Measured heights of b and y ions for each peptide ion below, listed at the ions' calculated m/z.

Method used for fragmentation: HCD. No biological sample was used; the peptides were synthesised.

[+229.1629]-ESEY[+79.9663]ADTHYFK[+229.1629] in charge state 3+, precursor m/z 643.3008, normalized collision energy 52
359.21   8197 b1 | 376.28   7797 y1 | 446.24   4199 b2 |
523.34   6498 y2 | 575.29   9999 b3 | 686.41   2900 y3 |
818.32   2099 b4 | 889.35   600 b5 | 1004.38   1200 b6

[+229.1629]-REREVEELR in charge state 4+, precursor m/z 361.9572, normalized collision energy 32
175.12   9999 y1 | 193.64   652 b1++ | 224.48   652 b3+++ |
258.16   8261 b2++ | 267.49   2610 b4+++ | 288.20   8476 y2 |
300.51   435 b5+++ | 336.21   870 b3++ | 343.53   2610 b6+++ |
386.54   3479 b7+++ | 400.73   870 b4++ | 417.25   5219 y3 |
424.24   652 b8+++ | 465.75   652 y7++ | 514.79   1739 b6++ |
530.28   1522 y8++ | 546.29   4130 y4 | 579.31   2391 b7++ |
645.36   1739 y5 | 774.40   435 y6

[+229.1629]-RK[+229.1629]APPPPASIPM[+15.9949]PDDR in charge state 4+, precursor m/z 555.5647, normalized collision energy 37
175.12   3200 y1 | 251.62   300 y4++ | 290.15   5898 y2 |
304.54   300 b4+++ | 325.13   100 y5++ | 336.90   3601 b5+++ |
369.25   4599 b6+++ | 373.66   3701 y6++ | 386.27   100 b1 |
401.60   1400 b7+++ | 405.17   400 y3 | 407.79   500 b3++ |
425.28   2600 b8+++ | 454.29   2300 b9+++ | 456.31   400 b4++ |
502.23   7099 y4 | 504.84   1600 b5++ | 553.37   1899 b6++ |
601.89   1100 b7++ | 637.41   4499 b8++ | 649.26   900 y5 |
680.93   9999 b9++ | 737.47   1100 b10++ | 746.31   5097 y6 |
814.57   500 b3 | 911.62   100 b4 | 946.43   200 y8 |
1360.85   200 b9

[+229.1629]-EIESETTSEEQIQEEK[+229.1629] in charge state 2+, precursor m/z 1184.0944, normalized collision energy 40
359.21   9999 b1 | 376.28   4699 y1 | 472.30   3501 b2 |
505.32   2800 y2 | 601.34   4799 b3 | 634.36   2900 y3 |
688.37   2300 b4 | 762.42   2800 y4 | 817.41   3100 b5 |
875.50   1400 y5 | 918.46   1800 b6 | 1003.56   900 y6 |
1019.51   800 b7 | 1106.54   700 b8 | 1132.60   400 y7 |
1364.63   500 b10

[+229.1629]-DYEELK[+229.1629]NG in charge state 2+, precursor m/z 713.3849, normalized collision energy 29
345.20   9198 b1 | 508.26   1800 b2 | 547.34   3701 y3 |
618.85   9999 b6++ | 637.30   4399 b3 | 660.42   4599 y4 |
675.87   7201 b7++ | 766.35   5000 b4 | 789.47   3501 y5 |
879.43   2400 b5 | 918.51   1899 y6 | 1081.57   3601 y7

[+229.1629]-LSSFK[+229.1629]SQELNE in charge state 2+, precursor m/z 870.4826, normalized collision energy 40
148.06   600 y1 | 262.10   1500 y2 | 343.25   9999 b1 |
430.29   5600 b2 | 511.33   3000 b5++ | 517.32   4899 b3 |
554.84   2800 b6++ | 618.87   5698 b7++ | 664.39   3601 b4 |
683.39   8900 b8++ | 739.93   1400 b9++ | 796.96   1100 b10++ |
1076.58   600 y7 | 1223.65   500 y8 | 1310.68   300 y9 |
1397.71   500 y10